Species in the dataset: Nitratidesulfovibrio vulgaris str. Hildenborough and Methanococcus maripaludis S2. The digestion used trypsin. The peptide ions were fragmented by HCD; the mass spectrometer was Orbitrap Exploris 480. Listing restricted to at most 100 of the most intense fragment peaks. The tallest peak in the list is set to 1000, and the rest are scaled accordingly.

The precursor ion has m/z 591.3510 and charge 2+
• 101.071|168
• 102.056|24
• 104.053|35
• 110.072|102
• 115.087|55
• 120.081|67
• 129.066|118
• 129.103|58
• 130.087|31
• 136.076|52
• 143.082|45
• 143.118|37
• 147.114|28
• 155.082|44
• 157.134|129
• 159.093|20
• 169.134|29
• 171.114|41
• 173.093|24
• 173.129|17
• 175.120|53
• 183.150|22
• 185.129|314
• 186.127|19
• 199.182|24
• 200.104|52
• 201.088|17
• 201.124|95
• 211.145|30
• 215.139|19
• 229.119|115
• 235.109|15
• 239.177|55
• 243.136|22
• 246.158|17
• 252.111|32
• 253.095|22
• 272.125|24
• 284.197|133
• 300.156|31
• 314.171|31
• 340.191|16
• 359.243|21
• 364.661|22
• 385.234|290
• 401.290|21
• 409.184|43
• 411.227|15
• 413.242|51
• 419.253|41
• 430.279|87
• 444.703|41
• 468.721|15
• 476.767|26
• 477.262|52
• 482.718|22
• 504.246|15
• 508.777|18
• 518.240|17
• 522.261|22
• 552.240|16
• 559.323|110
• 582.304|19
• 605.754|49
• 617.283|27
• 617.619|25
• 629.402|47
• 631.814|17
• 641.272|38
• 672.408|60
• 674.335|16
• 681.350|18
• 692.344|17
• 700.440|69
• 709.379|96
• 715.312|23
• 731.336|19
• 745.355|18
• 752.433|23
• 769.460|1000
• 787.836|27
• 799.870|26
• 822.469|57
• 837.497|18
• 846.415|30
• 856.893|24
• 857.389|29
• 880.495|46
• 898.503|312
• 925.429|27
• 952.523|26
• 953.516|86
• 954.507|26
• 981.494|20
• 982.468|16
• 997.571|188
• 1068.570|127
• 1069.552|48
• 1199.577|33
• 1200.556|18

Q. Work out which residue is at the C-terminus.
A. Residue: arginine (R).

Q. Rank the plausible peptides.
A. LAVEPLEALAR 0.99

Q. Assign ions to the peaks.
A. 175.12 y1, 246.16 y2, 359.24 y3, 430.28 y4, 559.32 y5, 672.41 y6, 769.46 y7, 385.23 y7++, 898.50 y8, 997.57 y9, 185.13 b2, 284.20 b3, 413.24 b4, 880.50 y8-H2O, 157.13 a2, 143.12 internal AV-CO, 171.11 internal AV, 173.09 internal EA-CO, 183.15 internal PL-CO, 201.09 internal EA, 201.12 internal VE-CO, 211.15 internal PL, 215.14 internal LE-CO, 229.12 internal VE, 243.14 internal LE, 300.16 internal AVE, 314.17 internal LEA, 340.19 internal EPL, 411.23 internal PLEA, 102.06 immonium E
Further peaks fit a co-eluting peptide: GAAAELHNHDFMDMIYRGWK [z=4] - 129.07 b2, 147.11 y1, 200.10 b3, 709.38 y5, 822.47 y6, 1199.58 y9